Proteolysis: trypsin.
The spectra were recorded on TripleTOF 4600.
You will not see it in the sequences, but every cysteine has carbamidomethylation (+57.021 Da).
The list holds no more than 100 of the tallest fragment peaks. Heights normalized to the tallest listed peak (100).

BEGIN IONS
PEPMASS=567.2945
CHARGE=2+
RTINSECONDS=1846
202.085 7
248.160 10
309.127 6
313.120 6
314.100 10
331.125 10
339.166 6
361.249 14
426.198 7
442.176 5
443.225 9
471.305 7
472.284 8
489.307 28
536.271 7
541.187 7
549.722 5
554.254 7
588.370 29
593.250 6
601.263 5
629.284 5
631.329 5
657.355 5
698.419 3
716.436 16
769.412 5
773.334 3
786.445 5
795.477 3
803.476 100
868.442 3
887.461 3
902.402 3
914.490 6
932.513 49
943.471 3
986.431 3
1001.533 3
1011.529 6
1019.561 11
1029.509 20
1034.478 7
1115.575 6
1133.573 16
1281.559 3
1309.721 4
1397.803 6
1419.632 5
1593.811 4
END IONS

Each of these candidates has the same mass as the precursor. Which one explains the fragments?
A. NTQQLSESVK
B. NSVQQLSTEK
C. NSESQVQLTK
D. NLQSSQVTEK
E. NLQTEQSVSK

Choice C, NSESQVQLTK. Match counts for b and y ions: 0 for A, 2 for B, 10 for C, 1 for D and 0 for E.

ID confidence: high, 99%
Matched peaks: 202.085 b2, 248.160 y2, 313.120 b3-H2O, 314.100 b3-NH3, 331.125 b3, 361.249 y3, 443.225 int(SQVQ), 471.305 y4-H2O, 472.284 y4-NH3, 489.307 y4, 588.370 y5, 698.419 y6-H2O, 716.436 y6, 773.334 b7, 786.445 y7-NH3, 803.476 y7, 914.490 y8-H2O, 932.513 y8, 1001.533 y9-H2O, 1019.561 y9